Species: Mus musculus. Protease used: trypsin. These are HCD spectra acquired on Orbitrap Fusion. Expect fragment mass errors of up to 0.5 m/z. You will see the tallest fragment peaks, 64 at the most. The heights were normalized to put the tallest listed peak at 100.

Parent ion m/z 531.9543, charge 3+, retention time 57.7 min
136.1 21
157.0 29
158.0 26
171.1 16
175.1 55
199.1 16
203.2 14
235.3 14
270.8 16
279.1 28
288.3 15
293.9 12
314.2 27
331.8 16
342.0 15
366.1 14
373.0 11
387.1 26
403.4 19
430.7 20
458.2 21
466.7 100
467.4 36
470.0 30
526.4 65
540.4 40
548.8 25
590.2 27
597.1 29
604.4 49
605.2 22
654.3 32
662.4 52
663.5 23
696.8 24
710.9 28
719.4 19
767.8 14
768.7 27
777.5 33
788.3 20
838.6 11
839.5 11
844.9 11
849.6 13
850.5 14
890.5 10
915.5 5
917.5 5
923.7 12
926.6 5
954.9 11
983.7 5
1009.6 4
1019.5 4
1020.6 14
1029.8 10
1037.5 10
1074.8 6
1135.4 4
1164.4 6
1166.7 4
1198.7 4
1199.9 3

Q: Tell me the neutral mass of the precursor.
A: That works out to 1592.841 Da: (m/z − 1.00728) × 3.

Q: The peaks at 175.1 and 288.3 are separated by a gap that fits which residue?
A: The gap is 113.2, which matches leucine or isoleucine (L/I), residue mass 113.1.

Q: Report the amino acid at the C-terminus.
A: Arginine (R)

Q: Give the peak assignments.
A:
175.1	y1 +R
288.3	y2 +L
387.1	y3 +V
662.4	y5 +FQ
331.8	y5^2
777.5	y6 +D
890.5	y7 +L
1037.5	y8 +F
719.4	y11^2 +EDR
279.1	b4^2
466.7	b7^2 +FLD
540.4	b8^2 +F
604.4	b9^2 +Q
403.4	b9^3
654.3	b10^2 +V
1019.5	y8-18
1020.6	y8-17
915.5	b7-17
526.4	precursor-18^3
663.5	y5 13C

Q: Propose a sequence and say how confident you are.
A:
* REDRFLDFQVLR | near certain, 99%

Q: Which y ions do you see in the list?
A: y1, y2, y3, y5, y6, y7, y8 and y11.